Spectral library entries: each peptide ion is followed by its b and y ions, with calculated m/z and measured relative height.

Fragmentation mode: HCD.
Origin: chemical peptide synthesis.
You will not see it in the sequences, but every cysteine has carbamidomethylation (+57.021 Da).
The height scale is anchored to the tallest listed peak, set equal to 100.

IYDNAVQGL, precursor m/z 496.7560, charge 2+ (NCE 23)
```text
676.330 (29) b6
577.262 (47) b5
317.182 (38) y3
189.123 (100) y2
132.102 (74) y1
```

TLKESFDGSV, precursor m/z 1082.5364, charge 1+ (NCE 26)
```text
965.457 (61) b9
878.425 (12) b8
868.405 (56) y8
821.404 (100) b7
740.310 (21) y7
706.377 (30) b6
559.309 (25) b5
472.277 (35) b4
```

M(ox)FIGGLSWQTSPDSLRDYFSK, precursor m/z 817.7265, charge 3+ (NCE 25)
```text
1227.600 (5) y10
1152.568 (4) y20^2
1079.034 (44) y19^2
1022.492 (100) y18^2
1015.521 (4) y8
993.981 (16) y17^2
965.471 (8) y16^2
908.929 (22) y15^2
865.413 (13) y14^2
772.373 (11) y13^2
722.354 (4) b7
708.344 (8) y12^2
657.820 (6) y11^2
635.322 (3) b6
614.304 (4) y10^2
544.277 (3) y4
508.264 (3) y8^2
465.217 (3) b4
408.195 (49) b3
295.111 (36) b2
234.145 (4) y2
147.113 (3) y1
```

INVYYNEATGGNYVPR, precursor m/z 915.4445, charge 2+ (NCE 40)
```text
1602.755 (2) y14
1503.686 (10) y13
1340.623 (18) y12
1296.585 (1) b12
1177.560 (20) y11
1063.517 (11) y10
934.474 (24) y9
863.437 (15) y8
762.389 (15) y7
705.368 (4) y6
648.346 (2) y5
534.303 (5) y4
490.266 (1) b4
371.240 (7) y3
327.203 (21) b3
272.172 (36) y2
228.134 (100) b2
175.119 (12) y1
```

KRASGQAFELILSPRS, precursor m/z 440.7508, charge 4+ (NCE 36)
```text
1088.585 (3) b10
1061.599 (1) y9
975.501 (11) b9
914.531 (1) y8
846.458 (3) b8
785.488 (1) y7
701.396 (1) b13^2
699.390 (9) b7
672.404 (9) y6
657.880 (1) b12^2
628.353 (6) b6
601.338 (6) b11^2
559.320 (100) y5
544.796 (46) b10^2
531.303 (9) y9^2
500.294 (1) b5
488.254 (78) b9^2
457.769 (4) y8^2
446.236 (88) y4
443.272 (1) b4
423.733 (26) b8^2
401.228 (7) b11^3
393.248 (1) y7^2
359.204 (54) y3
356.240 (1) b3
350.198 (18) b7^2
336.706 (2) y6^2
314.680 (4) b6^2
285.203 (2) b2
280.164 (4) y5^2
262.151 (3) y2
250.651 (1) b5^2
223.622 (5) y4^2
180.106 (7) y3^2
106.050 (9) y1
```

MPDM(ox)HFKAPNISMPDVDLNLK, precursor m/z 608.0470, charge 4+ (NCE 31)
```text
1044.539 (5) y9
974.422 (4) b8
913.499 (94) y8
903.385 (2) b7
864.881 (5) b15^2
816.446 (33) y7
775.290 (4) b6
758.841 (11) b13^2
728.379 (2) y13^2
701.419 (28) y6
693.321 (28) b12^2
649.805 (9) b11^2
602.351 (28) y5
593.263 (13) b10^2
522.773 (5) y9^2
491.163 (1) b4
487.324 (21) y4
462.550 (2) b12^3
457.253 (100) y8^2
395.844 (1) b10^3
374.240 (14) y3
344.127 (4) b3
260.197 (6) y2
244.166 (3) y4^2
229.101 (1) b2
147.113 (13) y1
```

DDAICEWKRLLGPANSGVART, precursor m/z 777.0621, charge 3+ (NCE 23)
```text
1050.063 (6) y19^2
1042.564 (8) y11
1014.544 (11) y18^2
958.002 (75) y17^2
929.480 (66) y10
877.987 (16) y16^2
872.458 (44) y9
870.430 (7) b15^2
813.465 (34) y15^2
729.364 (31) b12^2
720.426 (13) y14^2
704.369 (12) y7
704.256 (10) b6
700.853 (100) b11^2
656.378 (35) y13^2
644.311 (25) b10^2
590.326 (7) y6
587.769 (10) b9^2
503.294 (8) y5
465.244 (13) y10^2
436.733 (33) y9^2
415.182 (24) b4
302.098 (51) b3
231.061 (12) b2
120.066 (9) y1
```